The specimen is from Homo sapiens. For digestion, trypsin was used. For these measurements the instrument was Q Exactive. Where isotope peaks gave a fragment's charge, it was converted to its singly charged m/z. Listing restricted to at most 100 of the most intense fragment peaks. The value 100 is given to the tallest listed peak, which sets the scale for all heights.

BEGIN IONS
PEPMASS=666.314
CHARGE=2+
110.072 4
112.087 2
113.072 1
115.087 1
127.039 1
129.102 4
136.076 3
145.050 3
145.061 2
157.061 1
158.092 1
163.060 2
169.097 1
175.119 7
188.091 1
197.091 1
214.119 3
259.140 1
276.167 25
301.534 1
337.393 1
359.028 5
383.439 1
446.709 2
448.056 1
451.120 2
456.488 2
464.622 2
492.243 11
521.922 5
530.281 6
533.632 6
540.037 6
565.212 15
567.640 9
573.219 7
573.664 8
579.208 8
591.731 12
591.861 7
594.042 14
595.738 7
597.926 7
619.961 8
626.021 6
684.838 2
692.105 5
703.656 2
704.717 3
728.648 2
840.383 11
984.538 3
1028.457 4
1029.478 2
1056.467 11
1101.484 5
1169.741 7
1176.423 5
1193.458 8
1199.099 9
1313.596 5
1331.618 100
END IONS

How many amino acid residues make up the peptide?
11 residues long.

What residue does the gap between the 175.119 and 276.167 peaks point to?
The observed gap, 101.048, agrees with the residue mass of threonine (T), 101.048.

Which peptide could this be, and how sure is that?
1) VNPEREDSETR - 0.99

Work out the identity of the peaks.
112.087: immonium R-NH3, 158.092: y1-NH3, 175.119: y1, 197.091: b2-NH3, 214.119: b2, 259.140: y2-NH3, 276.167: y2, 446.709: y7^2, 492.243: y4, 840.383: b7, 1056.467: b9, 1101.484: y9-NH3, 1331.618: parent